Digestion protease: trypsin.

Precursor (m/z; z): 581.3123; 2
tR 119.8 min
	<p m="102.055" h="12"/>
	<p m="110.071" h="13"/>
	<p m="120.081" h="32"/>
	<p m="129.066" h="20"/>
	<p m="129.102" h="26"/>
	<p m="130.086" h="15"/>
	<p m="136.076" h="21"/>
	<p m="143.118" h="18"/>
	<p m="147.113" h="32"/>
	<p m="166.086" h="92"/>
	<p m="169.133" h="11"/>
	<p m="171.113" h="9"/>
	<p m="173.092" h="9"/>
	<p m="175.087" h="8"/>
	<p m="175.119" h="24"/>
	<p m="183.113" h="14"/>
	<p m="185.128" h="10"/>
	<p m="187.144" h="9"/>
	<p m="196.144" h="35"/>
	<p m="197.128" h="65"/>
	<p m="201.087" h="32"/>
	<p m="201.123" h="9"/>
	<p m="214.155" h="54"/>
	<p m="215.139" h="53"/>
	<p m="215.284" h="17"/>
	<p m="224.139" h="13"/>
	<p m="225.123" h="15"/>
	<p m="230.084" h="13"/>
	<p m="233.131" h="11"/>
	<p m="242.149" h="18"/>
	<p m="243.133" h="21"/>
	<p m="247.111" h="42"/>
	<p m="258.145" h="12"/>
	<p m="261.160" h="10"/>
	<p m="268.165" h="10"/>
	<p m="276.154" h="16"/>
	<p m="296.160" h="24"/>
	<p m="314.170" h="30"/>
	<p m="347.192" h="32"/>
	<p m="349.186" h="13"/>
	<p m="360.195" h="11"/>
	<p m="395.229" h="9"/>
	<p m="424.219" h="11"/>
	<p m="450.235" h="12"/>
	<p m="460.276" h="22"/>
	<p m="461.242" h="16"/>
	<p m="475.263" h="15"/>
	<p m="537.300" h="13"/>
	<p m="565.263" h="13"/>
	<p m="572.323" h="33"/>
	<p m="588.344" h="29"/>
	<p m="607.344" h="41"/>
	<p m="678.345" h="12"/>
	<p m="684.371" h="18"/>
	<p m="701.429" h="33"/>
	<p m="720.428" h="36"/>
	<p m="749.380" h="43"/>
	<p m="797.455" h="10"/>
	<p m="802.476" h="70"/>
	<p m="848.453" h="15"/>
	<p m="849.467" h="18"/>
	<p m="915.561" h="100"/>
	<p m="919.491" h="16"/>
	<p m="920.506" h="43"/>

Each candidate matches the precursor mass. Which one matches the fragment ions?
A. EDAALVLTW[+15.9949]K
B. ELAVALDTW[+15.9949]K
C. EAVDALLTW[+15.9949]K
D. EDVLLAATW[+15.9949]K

(B)

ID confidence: high
Fragment annotation: 147.11 y1, 349.19 y2, 450.24 y3, 565.26 y4, 678.35 y5, 749.38 y6, 848.45 y7, 919.49 y8, 243.13 b2, 314.17 b3, 129.10 y1-H2O, 130.09 y1-NH3, 225.12 b2-H2O, 296.16 b3-H2O, 395.23 b4-H2O, 102.06 a1, 215.14 a2, 242.15 int. AVA